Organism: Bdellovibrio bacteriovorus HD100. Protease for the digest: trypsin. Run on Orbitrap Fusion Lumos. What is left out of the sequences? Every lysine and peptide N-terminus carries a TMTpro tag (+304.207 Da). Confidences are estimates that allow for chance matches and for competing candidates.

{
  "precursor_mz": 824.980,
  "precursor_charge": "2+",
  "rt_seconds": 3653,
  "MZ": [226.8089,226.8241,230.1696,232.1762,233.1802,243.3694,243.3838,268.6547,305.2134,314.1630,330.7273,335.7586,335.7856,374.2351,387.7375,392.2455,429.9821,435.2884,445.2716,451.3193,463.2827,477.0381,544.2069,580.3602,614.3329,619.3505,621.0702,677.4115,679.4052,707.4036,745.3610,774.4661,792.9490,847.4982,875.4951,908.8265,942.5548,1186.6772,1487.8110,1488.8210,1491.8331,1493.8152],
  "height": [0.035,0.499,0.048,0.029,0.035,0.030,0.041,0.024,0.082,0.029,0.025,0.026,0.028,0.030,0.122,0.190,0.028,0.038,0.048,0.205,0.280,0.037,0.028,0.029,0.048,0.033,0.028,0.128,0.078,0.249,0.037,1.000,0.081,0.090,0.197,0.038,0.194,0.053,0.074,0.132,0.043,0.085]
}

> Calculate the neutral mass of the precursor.
1647.945 Da, from (m/z − 1.00728) × 2.

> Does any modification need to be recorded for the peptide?
Nope.

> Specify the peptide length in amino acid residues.
Its length is 10 residues.

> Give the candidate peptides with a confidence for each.
SAPFPAPPEK - 99%

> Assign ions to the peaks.
  305.2134 tag ion
  392.2455 b1+
  435.2884 a2+
  445.2716 b2-H2O+
  451.3193 y1+
  463.2827 b2+
  580.3602 y2+
  677.4115 y3+
  679.4052 a4+
  707.4036 b4+
  774.4661 y4+
  847.4982 a6+
  875.4951 b6+
  942.5548 y6+
  1186.6772 y8+

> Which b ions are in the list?
b1, b2, b4 and b6.

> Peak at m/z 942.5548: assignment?
The ion y6+ gives the peak at m/z 942.5548; it corresponds to the last 6 residues (PAPPEK), charge 1+.

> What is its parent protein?
TonB-like protein (Bd0180, Q6MRB1), residues 261 to 270.

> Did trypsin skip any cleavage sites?
Missed cleavages: none.